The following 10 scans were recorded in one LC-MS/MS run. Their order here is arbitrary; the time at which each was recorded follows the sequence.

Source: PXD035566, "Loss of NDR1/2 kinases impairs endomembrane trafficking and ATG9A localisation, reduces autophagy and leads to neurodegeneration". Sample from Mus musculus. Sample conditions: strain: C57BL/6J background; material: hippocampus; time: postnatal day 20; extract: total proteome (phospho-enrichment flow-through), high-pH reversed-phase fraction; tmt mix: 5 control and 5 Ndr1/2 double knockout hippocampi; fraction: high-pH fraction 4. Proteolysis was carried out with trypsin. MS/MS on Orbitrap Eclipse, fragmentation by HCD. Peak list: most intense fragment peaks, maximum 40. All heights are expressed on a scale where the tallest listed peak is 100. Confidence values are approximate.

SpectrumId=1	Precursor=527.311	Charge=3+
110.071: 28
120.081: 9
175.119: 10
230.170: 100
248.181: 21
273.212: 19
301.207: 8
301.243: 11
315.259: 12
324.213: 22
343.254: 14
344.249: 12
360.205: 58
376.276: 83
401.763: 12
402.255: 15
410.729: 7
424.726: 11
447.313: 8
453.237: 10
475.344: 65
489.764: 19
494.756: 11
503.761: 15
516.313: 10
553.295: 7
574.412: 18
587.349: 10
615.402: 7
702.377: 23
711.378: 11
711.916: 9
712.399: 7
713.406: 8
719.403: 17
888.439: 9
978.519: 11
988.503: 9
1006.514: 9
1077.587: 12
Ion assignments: y1 +K[+229.1629] (376.276), y2 +V (475.344), y3 +V (574.412), b4 (719.403), b4^2 (360.205), b5^2 +E (424.726), b6^2 +G (453.237), b7 +T (1006.514), b7^2 (503.761), b8^2 +V (553.295), b2-NH3 (516.313), b3-NH3 (587.349), b4-NH3 (702.377), b6-NH3 (888.439), b7-H2O (988.503), b7-H2O^2 (494.756), a7 (978.519), imm. F (120.081), tag ion (230.170)
Sequence: [+229.1629]-RFADEGTVVK[+229.1629]
Posterior probability: 0.99
RT: 48.9 min

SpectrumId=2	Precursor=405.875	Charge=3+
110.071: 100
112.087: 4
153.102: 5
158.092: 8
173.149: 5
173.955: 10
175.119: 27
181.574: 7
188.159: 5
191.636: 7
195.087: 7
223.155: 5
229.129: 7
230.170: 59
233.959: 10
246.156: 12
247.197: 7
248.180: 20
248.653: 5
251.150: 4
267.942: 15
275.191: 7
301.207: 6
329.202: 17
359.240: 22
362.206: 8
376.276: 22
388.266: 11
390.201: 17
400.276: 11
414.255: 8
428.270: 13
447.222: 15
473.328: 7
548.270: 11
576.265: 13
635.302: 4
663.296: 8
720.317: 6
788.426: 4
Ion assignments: y1 +R (175.119), y2 +A (246.156), y3 +L (359.240), y4^2 +H (248.653), b1 +[+229.1629]-C[+57.0215] (390.201), b2 +G (447.222), b3 +E (576.265), b4 +S (663.296), b5 +G (720.317), y1-NH3 (158.092), y2-NH3 (229.129), a1 (362.206), a3 (548.270), a4 (635.302), internal GH (195.087), internal HL-CO (223.155), internal HL (251.150), imm. H (110.071), imm. R-NH3 (112.087), tag ion (230.170)
Sequence: [+229.1629]-C[+57.0215]GESGHLAR
Posterior probability: 0.99
RT: 22.5 min

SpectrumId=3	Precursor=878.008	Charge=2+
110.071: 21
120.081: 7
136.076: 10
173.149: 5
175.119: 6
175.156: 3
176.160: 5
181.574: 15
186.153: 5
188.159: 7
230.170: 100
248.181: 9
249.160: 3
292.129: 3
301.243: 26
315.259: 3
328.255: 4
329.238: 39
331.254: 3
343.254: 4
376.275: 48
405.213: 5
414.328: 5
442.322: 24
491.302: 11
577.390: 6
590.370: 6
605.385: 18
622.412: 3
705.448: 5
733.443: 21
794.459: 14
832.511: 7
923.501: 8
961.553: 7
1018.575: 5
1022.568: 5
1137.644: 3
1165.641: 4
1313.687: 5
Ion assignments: y1 +K[+229.1629] (376.275), y2 +D (491.302), y3 +V (590.370), y5 +GF (794.459), y6 +E (923.501), y7 +V (1022.568), y9 +YQ (1313.687), b1 +[+229.1629]-V (329.238), b2 +L (442.322), b3 +Y (605.385), b4 +Q (733.443), b5 +V (832.511), b6 +E (961.553), b7 +G (1018.575), b8 +F (1165.641), a1 (301.243), a2 (414.328), a3 (577.390), a4 (705.448), a8 (1137.644), internal YQ (292.129), internal LYQ (405.213), imm. F (120.081), imm. Y (136.076), tag ion (230.170)
Sequence: [+229.1629]-VLYQVEGFVDK[+229.1629]
Posterior probability: 0.99
RT: 126.6 min

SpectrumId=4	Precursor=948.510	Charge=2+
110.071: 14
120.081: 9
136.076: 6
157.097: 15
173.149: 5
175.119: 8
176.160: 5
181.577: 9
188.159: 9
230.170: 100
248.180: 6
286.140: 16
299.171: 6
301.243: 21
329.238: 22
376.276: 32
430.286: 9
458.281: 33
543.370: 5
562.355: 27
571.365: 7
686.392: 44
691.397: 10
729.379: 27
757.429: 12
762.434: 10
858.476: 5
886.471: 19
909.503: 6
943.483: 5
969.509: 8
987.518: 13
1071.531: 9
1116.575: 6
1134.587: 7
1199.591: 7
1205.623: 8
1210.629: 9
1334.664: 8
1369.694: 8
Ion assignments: y1 +K[+229.1629] (376.276), y2 +W (562.355), y3 +E (691.397), y4 +A (762.434), y5 +F (909.503), y8 +AET (1210.629), b1 +[+229.1629]-V (329.238), b2 +E (458.281), b3 +L (571.365), b4 +D (686.392), b5 +A (757.429), b6 +E (886.471), b7 +T (987.518), b8 +F (1134.587), b9 +A (1205.623), b10 +E (1334.664), b7-H2O (969.509), b8-H2O (1116.575), a1 (301.243), a2 (430.286), a3 (543.370), a6 (858.476), imm. F (120.081), tag ion (230.170)
Sequence: [+229.1629]-VELDAETFAEWK[+229.1629]
Posterior probability: 0.99
RT: 132.6 min

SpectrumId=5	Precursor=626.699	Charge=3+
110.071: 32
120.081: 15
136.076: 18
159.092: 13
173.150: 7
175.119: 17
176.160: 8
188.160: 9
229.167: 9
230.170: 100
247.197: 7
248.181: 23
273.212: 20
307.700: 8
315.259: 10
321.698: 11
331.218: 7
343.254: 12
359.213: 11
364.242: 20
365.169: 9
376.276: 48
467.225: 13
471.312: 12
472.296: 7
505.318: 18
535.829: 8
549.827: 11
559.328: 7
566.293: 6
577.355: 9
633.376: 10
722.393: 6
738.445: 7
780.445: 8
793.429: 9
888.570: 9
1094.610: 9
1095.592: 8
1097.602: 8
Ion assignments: y1 +K[+229.1629] (376.276), y2 +E (505.318), y3 +Q (633.376), y4 +F (780.445), b3^2 +[+229.1629]-RQQ (321.698), b7^2 (549.827), b4-NH3 (738.445), imm. F (120.081), tag ion (230.170)
Sequence: [+229.1629]-RQQILTEFQEK[+229.1629]
Posterior probability: 0.99
RT: 68.9 min

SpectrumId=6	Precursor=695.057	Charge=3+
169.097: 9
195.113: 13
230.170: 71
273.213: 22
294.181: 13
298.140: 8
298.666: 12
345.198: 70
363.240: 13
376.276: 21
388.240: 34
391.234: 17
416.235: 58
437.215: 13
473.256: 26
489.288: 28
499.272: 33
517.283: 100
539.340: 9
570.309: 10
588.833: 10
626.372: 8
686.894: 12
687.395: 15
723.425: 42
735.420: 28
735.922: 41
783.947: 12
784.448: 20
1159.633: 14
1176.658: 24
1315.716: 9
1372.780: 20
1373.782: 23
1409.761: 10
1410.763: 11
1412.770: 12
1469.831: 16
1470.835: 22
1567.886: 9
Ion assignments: y1 +K[+229.1629] (376.276), y2 +Y (539.340), y3 +S (626.372), y4 +P (723.425), y8 (1176.658), y8^2 (588.833), y10 +PV (1372.780), y10^2 (686.894), y11 +P (1469.831), y11^2 (735.420), y12^2 +P (783.947), b1 +[+229.1629]-D (345.198), b2 +A (416.235), b3 +T (517.283), y8-NH3 (1159.633), b3-H2O (499.272), a2 (388.240), a3 (489.288), internal PA (169.097), internal PP (195.113), internal PPV (294.181), internal PAE (298.140), internal PPPV (391.234), tag ion (230.170), y10^2 13C (687.395), y11^2 13C (735.922), y12^2 13C (784.448), y10 13C (1373.782), y11 13C (1470.835)
Sequence: [+229.1629]-DATPPPVPAERPSYK[+229.1629]
Posterior probability: 0.99
RT: 53.8 min

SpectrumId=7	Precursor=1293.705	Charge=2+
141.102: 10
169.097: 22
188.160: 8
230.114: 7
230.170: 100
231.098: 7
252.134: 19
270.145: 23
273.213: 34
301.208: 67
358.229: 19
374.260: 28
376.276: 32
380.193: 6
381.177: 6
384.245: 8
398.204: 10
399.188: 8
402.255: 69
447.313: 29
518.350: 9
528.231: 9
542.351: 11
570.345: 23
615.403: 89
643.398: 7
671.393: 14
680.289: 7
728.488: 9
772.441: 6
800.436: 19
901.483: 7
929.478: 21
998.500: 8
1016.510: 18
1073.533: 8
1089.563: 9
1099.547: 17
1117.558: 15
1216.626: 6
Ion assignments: y1 +K[+229.1629] (376.276), y2 +A (447.313), y3 +A (518.350), y4 +P (615.403), y5 +L (728.488), b1 +[+229.1629]-A (301.208), b2 +T (402.255), b4 +PA (570.345), b5 +T (671.393), b6 +E (800.436), b7 +E (929.478), b8 +S (1016.510), b9 +T (1117.558), b10 +V (1216.626), b2-H2O (384.245), b8-H2O (998.500), b9-H2O (1099.547), a1 (273.213), a2 (374.260), a4 (542.351), a5 (643.398), a6 (772.441), a7 (901.483), a9 (1089.563), internal PA-CO (141.102), internal PA (169.097), internal TQ (230.114), internal TE (231.098), internal TPA-H2O (252.134), internal TPA (270.145), internal PATQ (398.204), internal PATE (399.188), internal PATEE (528.231), tag ion (230.170)
Sequence: [+229.1629]-ATPATEESTVPATQSSALPAAK[+229.1629]
Posterior probability: 0.99
RT: 71.8 min

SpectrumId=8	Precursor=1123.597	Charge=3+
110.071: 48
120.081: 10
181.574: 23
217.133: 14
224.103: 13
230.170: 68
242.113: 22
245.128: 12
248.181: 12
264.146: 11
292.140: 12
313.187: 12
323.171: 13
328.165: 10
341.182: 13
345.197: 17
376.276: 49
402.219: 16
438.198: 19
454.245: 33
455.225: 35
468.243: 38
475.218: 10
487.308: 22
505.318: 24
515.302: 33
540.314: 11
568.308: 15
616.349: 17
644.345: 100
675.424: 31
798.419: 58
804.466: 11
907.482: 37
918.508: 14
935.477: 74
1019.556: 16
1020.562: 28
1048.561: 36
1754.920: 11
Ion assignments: y1 +K[+229.1629] (376.276), y2 +E (505.318), y4 +GL (675.424), y5 +E (804.466), y6 +N (918.508), y7 +T (1019.556), b1 +[+229.1629]-D (345.197), b2 +G (402.219), b3 +I (515.302), b4 +E (644.345), b6 +PG (798.419), b7 +H (935.477), b7^2 (468.243), b8 +I (1048.561), a3 (487.308), a4 (616.349), a7 (907.482), a8 (1020.562), internal PF-CO (217.133), internal PGS-H2O (224.103), internal PGS (242.113), internal PF (245.128), internal PGH (292.140), internal PGSV (341.182), internal PGSVN (455.225), internal PFTE (475.218), internal PGSVNI (568.308), imm. H (110.071), imm. F (120.081), tag ion (230.170)
Sequence: [+229.1629]-DGIEPGHIPGSVNIPFTEFLTNEGLEK[+229.1629]
Posterior probability: 0.99
RT: 150.6 min

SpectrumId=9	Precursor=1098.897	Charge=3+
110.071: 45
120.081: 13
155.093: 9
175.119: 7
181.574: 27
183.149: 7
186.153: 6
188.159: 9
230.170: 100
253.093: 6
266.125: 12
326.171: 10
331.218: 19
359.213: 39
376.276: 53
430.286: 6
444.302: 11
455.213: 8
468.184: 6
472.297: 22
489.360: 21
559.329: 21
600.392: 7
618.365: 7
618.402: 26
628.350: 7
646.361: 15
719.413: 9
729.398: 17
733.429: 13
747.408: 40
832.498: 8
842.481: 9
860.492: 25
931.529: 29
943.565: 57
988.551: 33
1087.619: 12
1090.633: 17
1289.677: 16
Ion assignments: y1 +K[+229.1629] (376.276), y2 +L (489.360), y3 +E (618.402), y4 +D (733.429), y6 +PL (943.565), y7 +F (1090.633), b1 +[+229.1629]-E (359.213), b2 +L (472.297), b3 +S (559.329), b4 +S (646.361), b5 +T (747.408), b6 +L (860.492), b7 +A (931.529), b8 +G (988.551), b9 +V (1087.619), b11 +SD (1289.677), y3-H2O (600.392), b4-H2O (628.350), b5-H2O (729.398), b6-H2O (842.481), a1 (331.218), a2 (444.302), a4 (618.365), a5 (719.413), a6 (832.498), internal DH (253.093), internal HQ (266.125), internal PLD (326.171), internal PLDE (455.213), internal SDHQ (468.184), imm. H (110.071), imm. F (120.081), tag ion (230.170)
Sequence: [+229.1629]-ELSSTLAGVSDVSFDSDHQFPLDELK[+229.1629]
Posterior probability: 0.99
RT: 143.2 min

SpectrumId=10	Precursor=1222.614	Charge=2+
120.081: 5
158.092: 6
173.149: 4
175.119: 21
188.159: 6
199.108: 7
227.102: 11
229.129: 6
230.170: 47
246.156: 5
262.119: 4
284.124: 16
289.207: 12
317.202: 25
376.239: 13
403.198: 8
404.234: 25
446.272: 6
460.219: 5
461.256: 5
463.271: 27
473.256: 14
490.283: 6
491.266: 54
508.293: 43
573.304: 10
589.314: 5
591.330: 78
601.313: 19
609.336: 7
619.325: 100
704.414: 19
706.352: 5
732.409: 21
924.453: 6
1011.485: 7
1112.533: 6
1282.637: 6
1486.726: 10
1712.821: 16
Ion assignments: y1 +R (175.119), y2 +A (246.156), y4 +SL (446.272), y5 +Y (609.336), y9 (924.453), y10 +S (1011.485), y11 +T (1112.533), y13 +GL (1282.637), y15 +GF (1486.726), y17 +PE (1712.821), b1 +[+229.1629]-S (317.202), b2 +S (404.234), b3 +S (491.266), b4 +Q (619.325), b5 +I (732.409), y1-NH3 (158.092), y2-NH3 (229.129), y5-H2O (591.330), y6-NH3 (706.352), b3-H2O (473.256), b4-H2O (601.313), a1 (289.207), a2 (376.239), a3 (463.271), a5 (704.414), internal PE-CO (199.108), internal PE (227.102), internal GFG (262.119), internal PEG (284.124), imm. F (120.081), tag ion (230.170)
Sequence: [+229.1629]-SSSQIPEGFGLTSGGSNYSLAR
Posterior probability: 0.99
RT: 102.7 min